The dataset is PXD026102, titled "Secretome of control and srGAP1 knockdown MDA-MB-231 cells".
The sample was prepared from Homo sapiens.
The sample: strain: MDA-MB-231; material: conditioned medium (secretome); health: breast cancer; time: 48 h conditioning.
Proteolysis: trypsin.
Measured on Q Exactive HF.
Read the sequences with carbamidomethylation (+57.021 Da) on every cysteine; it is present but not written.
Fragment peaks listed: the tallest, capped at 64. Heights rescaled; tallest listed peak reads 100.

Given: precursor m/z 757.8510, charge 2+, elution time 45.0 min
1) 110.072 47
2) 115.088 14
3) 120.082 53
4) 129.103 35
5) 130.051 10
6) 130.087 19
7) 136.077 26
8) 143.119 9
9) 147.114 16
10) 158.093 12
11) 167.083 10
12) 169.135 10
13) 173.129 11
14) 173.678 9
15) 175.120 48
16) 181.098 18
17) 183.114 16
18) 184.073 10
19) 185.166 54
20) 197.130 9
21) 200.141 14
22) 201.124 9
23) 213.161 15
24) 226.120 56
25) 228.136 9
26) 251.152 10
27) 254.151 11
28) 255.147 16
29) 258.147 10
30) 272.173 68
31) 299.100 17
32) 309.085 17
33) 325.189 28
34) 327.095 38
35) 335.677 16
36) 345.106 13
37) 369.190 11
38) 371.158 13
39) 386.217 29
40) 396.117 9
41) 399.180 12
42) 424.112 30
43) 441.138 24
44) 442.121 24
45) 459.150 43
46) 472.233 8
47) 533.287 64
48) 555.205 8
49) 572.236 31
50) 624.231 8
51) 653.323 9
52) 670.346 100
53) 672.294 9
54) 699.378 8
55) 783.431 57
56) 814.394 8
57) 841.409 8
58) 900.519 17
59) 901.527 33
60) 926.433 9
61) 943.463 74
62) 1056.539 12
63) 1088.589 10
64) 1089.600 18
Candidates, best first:
1) (fo)-DSNNLCLHFNPR, probability 0.80
2) DS(fo)NNLCLHFNPR, probability 0.10
3) anything else, probability 0.10
Species: Homo sapiens; Measured neutral mass: 1513.687 Da
Fragment matches (first sequence):
y5 670.346
y7 943.463
y2 272.173
y4 533.287
y6 783.431
imm. F 120.082
y1 175.120
imm. H 110.072
b4 459.150
b3-H2O 327.095
b5 572.236
y3 386.217
b4-H2O 441.138
b4-NH3 442.121
y2-NH3 255.147
NL-CO internal 200.141
b3 345.106
y8 1056.539
HFN internal 399.180
y1-NH3 158.093
y3-NH3 369.190
LH internal 251.152
y5-NH3 653.323
y7-NH3 926.433
NL internal 228.136
b5-NH3 555.205
y7 2+ 472.233